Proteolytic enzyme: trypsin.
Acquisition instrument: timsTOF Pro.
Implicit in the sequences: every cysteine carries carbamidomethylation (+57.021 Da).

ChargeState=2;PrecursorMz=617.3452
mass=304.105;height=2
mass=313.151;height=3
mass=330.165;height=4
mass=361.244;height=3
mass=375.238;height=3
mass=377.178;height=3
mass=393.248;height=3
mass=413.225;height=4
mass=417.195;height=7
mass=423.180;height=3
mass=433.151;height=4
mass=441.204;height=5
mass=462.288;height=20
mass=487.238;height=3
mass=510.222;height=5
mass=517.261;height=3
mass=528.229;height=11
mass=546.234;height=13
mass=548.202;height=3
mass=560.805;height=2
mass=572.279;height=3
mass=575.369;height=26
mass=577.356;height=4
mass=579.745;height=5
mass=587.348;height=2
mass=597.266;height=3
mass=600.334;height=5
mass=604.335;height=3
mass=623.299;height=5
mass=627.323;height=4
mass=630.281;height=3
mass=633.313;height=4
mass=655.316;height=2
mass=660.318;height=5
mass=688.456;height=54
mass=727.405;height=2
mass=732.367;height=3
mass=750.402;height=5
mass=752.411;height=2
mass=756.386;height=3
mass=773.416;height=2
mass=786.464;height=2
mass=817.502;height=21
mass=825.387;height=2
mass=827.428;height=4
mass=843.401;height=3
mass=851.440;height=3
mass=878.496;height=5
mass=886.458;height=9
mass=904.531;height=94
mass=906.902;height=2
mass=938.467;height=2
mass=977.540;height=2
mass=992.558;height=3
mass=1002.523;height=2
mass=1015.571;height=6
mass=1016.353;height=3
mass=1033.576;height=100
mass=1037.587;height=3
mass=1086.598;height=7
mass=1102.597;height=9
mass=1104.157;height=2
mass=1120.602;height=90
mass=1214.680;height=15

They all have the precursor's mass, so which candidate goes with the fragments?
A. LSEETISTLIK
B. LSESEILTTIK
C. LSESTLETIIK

Candidate B: LSESEILTTIK. Matches among the b and y ions: 5 for A, 12 for B and 7 for C.

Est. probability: 99%
Annotated peaks:
330.165: b3
361.244: y3
417.195: b4
433.151: internal SESE
462.288: y4
528.229: b5-18
546.234: b5
560.805: y10(2+)
575.369: y5
688.456: y6
817.502: y7
904.531: y8
1015.571: y9-18
1033.576: y9
1102.597: y10-18
1120.602: y10